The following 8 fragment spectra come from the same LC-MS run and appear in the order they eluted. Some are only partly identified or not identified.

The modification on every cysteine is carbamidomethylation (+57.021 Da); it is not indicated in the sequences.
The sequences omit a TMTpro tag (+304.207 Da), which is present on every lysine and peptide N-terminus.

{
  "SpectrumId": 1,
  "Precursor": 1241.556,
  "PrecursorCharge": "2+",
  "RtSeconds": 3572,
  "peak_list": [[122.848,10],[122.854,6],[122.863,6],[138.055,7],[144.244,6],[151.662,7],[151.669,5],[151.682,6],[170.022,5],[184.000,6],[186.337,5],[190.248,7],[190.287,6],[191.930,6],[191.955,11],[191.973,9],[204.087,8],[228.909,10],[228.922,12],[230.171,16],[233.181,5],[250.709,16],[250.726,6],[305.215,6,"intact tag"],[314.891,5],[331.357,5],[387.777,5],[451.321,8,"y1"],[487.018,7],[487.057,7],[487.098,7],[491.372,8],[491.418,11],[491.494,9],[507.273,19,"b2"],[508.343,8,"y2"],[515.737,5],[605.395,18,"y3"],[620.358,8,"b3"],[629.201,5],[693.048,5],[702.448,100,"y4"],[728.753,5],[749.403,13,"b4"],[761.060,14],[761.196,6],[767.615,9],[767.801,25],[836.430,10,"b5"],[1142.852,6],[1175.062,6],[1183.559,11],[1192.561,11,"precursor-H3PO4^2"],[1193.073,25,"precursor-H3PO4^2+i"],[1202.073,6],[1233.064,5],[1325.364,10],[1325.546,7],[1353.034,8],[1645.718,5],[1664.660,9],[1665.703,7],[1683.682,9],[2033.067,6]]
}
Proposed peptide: SDIESS(ph)SDDEDSEPPGK [about even, 45%]; SDIESSS(ph)DDEDSEPPGK [less likely, 35%]; SDIESSSDDEDS(ph)EPPGK [less likely, 10%]

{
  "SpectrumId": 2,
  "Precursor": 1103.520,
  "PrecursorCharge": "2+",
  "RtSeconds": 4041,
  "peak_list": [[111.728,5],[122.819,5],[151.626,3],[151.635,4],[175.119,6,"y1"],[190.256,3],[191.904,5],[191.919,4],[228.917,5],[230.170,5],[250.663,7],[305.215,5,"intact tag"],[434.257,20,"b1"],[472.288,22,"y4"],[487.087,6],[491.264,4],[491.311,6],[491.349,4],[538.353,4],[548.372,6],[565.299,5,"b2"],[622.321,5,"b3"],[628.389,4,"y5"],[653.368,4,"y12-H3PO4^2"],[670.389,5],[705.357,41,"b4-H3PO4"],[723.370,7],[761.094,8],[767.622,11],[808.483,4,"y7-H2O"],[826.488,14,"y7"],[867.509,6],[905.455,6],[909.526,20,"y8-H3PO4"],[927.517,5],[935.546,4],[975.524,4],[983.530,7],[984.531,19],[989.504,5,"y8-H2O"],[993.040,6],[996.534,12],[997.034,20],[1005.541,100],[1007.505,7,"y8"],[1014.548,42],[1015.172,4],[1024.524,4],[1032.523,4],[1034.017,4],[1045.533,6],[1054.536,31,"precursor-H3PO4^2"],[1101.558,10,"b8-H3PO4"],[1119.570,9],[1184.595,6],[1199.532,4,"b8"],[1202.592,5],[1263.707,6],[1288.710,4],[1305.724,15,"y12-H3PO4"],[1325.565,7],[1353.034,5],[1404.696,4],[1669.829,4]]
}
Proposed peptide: EMGT(ph)PLADT(ph)PTRPVTR [more likely than not, 80%]; EMGT(ph)PLADTPT(ph)RPVTR [less likely, 15%]

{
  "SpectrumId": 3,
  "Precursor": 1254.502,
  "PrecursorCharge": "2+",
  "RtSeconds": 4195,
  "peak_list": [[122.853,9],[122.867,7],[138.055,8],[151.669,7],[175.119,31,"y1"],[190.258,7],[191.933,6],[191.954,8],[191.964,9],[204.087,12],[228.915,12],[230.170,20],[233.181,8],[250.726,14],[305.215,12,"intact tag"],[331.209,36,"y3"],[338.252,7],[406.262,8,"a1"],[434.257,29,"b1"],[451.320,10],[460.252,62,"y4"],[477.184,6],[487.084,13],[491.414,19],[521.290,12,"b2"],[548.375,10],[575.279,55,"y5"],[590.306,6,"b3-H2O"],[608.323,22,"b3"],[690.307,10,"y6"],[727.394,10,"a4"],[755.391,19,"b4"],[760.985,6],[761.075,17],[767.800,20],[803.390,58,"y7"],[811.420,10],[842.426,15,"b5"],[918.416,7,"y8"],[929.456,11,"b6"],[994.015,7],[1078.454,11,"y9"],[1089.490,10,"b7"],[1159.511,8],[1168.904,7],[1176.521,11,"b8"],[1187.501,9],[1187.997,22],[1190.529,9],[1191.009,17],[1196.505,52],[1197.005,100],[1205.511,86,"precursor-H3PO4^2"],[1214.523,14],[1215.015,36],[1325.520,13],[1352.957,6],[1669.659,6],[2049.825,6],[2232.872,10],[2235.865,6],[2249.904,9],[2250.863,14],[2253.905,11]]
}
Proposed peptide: ESSFSSCSSS(ph)CDLDDEGVR [about even, 55%]; ESSFSSCSS(ph)SCDLDDEGVR [about even, 40%]

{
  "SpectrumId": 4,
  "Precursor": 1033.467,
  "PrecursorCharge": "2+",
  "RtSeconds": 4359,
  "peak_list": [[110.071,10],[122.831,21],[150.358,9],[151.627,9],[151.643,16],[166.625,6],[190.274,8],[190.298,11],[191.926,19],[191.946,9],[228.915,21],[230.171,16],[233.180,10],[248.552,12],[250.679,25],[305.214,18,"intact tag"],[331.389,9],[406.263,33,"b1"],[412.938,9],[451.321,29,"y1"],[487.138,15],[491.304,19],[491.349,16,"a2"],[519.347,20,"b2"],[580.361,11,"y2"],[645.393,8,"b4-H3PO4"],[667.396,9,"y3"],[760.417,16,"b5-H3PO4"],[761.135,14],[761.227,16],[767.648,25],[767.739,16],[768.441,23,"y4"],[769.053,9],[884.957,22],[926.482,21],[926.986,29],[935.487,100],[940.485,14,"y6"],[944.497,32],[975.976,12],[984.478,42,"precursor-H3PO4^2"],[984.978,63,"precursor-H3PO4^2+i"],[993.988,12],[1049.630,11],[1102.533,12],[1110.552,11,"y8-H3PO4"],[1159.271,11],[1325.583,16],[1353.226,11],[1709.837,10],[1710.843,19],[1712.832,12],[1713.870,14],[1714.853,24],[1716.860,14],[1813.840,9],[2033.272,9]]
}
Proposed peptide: TLGS(ph)DS(ph)TGDTSEK [about even, 55%]; TLGS(ph)DST(ph)GDTSEK [about even, 40%]

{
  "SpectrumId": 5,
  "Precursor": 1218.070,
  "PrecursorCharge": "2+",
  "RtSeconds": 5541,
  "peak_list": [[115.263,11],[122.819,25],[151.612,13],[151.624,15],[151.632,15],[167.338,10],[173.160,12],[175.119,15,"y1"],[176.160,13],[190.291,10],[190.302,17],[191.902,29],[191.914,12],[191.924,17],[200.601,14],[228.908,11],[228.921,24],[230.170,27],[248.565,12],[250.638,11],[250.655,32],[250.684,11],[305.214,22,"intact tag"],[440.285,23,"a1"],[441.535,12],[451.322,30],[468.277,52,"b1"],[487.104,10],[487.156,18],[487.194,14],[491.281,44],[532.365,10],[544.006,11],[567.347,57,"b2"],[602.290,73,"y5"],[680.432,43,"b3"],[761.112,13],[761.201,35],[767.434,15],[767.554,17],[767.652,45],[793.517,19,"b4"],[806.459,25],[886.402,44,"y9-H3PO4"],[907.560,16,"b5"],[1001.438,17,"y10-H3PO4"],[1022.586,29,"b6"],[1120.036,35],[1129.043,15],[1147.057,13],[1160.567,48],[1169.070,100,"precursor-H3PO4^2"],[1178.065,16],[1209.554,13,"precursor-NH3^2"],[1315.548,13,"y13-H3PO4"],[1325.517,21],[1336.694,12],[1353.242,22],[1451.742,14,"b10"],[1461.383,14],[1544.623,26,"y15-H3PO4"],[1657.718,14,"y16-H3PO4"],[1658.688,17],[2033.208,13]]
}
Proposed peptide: YVLLNDQADDTGGS(ph)PSENR [highly likely, 85%]; YVLLNDQADDT(ph)GGSPSENR [less likely, 5%]
Share of listed intensity explained: 40%

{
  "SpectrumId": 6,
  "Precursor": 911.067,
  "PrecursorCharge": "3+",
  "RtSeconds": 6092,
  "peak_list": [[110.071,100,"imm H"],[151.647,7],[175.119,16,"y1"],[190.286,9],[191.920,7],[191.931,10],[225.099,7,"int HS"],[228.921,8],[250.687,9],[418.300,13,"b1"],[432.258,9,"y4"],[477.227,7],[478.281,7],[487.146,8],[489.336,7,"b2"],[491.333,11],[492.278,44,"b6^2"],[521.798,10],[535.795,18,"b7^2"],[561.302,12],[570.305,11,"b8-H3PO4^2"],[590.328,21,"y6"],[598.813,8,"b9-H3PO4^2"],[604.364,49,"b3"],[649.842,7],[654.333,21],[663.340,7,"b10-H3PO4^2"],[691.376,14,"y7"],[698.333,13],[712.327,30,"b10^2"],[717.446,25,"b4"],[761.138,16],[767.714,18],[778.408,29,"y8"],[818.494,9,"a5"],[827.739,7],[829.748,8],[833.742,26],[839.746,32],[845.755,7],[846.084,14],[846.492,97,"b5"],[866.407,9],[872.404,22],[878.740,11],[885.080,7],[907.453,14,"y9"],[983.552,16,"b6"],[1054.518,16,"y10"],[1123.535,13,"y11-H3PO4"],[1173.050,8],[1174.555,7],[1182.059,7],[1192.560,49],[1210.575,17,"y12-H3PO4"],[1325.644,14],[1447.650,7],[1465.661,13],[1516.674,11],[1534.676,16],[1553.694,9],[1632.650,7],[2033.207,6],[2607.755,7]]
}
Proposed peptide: LADLEHSS(ph)GESS(ph)FESTGTGLSR [highly likely, 90%]; LADLEHS(ph)SGESS(ph)FESTGTGLSR [less likely, 5%]
Share of listed intensity explained: 55%

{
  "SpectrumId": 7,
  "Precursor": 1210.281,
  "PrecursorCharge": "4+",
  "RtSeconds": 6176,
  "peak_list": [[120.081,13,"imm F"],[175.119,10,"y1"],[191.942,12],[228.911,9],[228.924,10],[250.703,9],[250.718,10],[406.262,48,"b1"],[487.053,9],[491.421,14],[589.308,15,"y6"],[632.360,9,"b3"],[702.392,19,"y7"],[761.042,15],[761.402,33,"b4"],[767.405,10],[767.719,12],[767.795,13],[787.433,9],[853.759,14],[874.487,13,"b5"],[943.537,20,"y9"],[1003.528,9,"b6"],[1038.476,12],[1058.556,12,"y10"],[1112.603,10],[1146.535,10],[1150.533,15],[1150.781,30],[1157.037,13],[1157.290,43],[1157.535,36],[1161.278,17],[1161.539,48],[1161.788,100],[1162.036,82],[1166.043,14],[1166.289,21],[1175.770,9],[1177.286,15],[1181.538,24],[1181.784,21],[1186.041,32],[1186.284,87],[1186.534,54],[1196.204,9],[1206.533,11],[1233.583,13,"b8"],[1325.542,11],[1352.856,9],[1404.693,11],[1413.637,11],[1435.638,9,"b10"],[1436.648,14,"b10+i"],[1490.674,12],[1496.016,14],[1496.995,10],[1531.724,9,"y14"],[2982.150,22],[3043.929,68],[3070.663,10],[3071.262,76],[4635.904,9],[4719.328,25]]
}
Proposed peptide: TPEELEDDSDFEQEDYDVRS(ph)RTS(ph)VQTEDDQLIAGQSAR [less likely, 20%]; TPEELEDDSDFEQEDY(ph)DVRS(ph)RTSVQTEDDQLIAGQSAR [less likely, 10%]; TPEELEDDSDFEQEDYDVRS(ph)RT(ph)SVQTEDDQLIAGQSAR [less likely, 10%]; TPEELEDDSDFEQEDY(ph)DVRSRTS(ph)VQTEDDQLIAGQSAR [less likely, 10%]

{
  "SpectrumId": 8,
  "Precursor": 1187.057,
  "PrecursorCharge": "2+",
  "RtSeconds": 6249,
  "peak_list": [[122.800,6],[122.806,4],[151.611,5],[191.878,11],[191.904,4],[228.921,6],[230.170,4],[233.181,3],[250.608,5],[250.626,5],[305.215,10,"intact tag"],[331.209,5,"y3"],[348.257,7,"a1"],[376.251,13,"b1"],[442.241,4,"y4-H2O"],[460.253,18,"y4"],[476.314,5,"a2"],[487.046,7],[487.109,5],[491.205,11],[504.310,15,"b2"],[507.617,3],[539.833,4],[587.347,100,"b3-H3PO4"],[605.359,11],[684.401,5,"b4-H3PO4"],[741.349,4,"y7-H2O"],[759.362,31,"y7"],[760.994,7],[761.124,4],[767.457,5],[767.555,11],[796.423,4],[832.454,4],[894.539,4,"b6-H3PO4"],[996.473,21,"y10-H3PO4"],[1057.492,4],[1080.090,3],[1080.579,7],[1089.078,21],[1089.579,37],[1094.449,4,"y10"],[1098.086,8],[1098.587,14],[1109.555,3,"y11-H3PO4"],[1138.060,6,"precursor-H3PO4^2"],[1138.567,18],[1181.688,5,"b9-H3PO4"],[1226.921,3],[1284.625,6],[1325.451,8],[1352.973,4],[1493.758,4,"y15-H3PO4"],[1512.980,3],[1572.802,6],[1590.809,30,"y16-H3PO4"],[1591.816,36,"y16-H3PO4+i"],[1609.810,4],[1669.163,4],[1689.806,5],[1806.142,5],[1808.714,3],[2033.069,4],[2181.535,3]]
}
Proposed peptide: AQT(ph)PPISSLPAS(ph)PSDEVGR [almost certain, 98%]
Share of listed intensity explained: 52%

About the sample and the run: The sample was sourced from Mus musculus. The study characterises knock-in mice carrying a human autism-linked Dyrk1a frameshift mutation (I48K) and tests whether early chronic lithium treatment rescues their phenotypes. Whole-brain phospho-proteomes were compared between wild-type and mutant mice, vehicle- or lithium-treated, at postnatal day 21. Only two fraction runs are deposited, so each run likely holds several conditions. Sample details: material: whole brain; time: postnatal day 21; extract: phosphopeptide immunoaffinity enrichment. The proteins were cleaved with trypsin. Spectra were acquired by HCD fragmentation; the instrument was Orbitrap Fusion.